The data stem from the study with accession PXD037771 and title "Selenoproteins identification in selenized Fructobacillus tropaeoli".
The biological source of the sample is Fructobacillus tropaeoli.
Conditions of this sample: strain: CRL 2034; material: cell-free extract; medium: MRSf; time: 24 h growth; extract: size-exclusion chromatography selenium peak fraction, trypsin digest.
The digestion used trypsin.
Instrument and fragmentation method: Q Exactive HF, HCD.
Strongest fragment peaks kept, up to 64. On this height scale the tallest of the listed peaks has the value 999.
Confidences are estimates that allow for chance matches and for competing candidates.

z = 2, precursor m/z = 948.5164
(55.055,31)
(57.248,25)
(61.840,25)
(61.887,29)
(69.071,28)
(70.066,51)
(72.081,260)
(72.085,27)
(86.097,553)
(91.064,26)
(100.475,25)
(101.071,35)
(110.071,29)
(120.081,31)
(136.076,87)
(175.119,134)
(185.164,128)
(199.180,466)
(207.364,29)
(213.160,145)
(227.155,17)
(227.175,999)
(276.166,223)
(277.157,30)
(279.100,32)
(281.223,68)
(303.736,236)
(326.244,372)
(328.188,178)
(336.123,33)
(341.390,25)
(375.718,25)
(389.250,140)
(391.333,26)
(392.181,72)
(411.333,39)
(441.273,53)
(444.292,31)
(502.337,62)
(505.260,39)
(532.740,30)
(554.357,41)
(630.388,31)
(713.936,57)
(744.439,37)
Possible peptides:
- ILVLDYGSQYNQLITR	0.99
Molecular formula: C86H138N22O26; Explained intensity: 80%; Backbone bonds with an ion: 9 of 15; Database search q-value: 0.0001; From protein: GMP synthase [glutamine-hydrolyzing] (guaA, A0ABN9YSB5); Position in protein: 8-23; Protein's organism: Fructobacillus tropaeoli; Precursor neutral mass: 1895.018 Da
Ions assigned:
b2+: 227.18
imm L/I: 86.10
a2+: 199.18
b3+: 326.24
imm V: 72.08
y2+: 276.17
int(VLD): 328.19
int(LV): 213.16
y3+: 389.25
y1+: 175.12
int(LV-CO): 185.16
imm Y: 136.08
int(LDY): 392.18
y4+: 502.34
int(LVLD): 441.27
b5+: 554.36
y6+: 744.44
imm Q: 101.07
int(DY): 279.10
y5+: 630.39